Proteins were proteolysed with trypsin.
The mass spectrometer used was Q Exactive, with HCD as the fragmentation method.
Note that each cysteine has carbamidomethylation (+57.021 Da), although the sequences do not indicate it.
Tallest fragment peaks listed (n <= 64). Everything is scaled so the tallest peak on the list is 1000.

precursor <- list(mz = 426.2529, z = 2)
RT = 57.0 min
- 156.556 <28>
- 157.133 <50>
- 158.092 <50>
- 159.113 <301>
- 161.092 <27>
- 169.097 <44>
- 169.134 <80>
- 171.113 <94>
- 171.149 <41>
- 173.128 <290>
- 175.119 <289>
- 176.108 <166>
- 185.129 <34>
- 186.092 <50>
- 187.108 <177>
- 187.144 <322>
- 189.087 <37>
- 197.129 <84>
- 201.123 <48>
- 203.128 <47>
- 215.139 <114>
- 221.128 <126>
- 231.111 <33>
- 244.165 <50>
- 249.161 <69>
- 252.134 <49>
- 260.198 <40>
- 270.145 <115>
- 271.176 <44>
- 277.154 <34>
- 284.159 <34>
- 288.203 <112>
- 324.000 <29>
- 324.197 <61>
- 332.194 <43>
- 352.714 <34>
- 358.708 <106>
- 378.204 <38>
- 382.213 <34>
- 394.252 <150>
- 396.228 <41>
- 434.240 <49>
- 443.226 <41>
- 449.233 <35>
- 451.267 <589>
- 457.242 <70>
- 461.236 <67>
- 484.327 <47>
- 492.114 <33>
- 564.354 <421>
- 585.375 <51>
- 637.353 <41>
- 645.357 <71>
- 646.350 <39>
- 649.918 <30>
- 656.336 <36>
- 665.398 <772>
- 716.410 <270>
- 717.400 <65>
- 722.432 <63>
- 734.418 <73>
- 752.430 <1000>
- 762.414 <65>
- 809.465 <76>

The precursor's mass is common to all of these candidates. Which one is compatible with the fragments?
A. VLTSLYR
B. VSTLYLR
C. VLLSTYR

B fits best. Matching the b and y ions to the spectrum gives 3 for A, 7 for B and 2 for C.

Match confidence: almost certain, 99%
Peak annotations:
158.09,y1-17
159.11,a2
161.09,internal ST-28
169.10,b2-18
175.12,y1
187.11,b2
187.14,internal TL-28
189.09,internal ST
197.13,internal TL-18
215.14,internal TL
249.16,internal LY-28
270.15,b3-18
271.18,y2-17
277.15,internal LY
288.20,y2
324.20,y5-18(2+)
378.20,internal TLY
434.24,y3-17
451.27,y3
564.35,y4
665.40,y5
734.42,y6-18
752.43,y6